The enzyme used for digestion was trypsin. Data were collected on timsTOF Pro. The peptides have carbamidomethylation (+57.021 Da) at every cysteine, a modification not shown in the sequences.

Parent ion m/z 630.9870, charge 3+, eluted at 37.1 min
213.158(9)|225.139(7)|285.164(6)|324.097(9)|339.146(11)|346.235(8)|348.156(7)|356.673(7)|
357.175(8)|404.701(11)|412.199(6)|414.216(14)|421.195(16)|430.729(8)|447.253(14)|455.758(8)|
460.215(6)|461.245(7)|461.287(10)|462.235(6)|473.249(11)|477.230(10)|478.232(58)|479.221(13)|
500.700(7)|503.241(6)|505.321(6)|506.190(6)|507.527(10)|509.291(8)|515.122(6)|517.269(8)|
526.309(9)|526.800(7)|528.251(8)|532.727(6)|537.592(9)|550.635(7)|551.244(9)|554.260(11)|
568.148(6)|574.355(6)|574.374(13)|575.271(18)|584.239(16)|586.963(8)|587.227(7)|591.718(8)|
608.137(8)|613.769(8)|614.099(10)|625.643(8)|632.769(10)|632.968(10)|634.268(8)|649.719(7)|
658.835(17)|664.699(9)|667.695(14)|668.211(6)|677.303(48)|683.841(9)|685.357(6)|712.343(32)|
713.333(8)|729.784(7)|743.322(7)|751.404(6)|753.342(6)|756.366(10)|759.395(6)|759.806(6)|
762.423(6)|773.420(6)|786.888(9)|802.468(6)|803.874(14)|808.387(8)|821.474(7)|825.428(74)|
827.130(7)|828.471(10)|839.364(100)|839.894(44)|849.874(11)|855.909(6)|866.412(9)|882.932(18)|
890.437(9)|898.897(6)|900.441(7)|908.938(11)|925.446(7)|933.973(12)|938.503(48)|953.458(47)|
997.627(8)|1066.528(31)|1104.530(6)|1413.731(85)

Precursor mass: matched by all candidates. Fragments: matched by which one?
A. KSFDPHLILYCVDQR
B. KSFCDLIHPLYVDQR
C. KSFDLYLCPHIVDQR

A
Matched b and y ions: 13 for A, 1 for B and 3 for C.

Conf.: very strong
Annotated peaks: y2-H2O at 285.164 | b6-NH3^2+ at 348.156 | b6^2+ at 356.673 | b7-NH3^2+ at 404.701 | b4-H2O at 460.215 | b8-NH3^2+ at 461.245 | internal-PHLI at 461.287 | y7^2+ at 477.230 | b4 at 478.232 | y4 at 517.269 | b9^2+ at 526.309 | internal-PHLIL at 574.374 | y10^2+ at 658.835 | y5 at 677.303 | b6 at 712.343 | y12-NH3^2+ at 756.366 | b7-NH3 at 808.387 | b7 at 825.428 | b8 at 938.503 | y7 at 953.458 | y8 at 1066.528 | y11 at 1413.731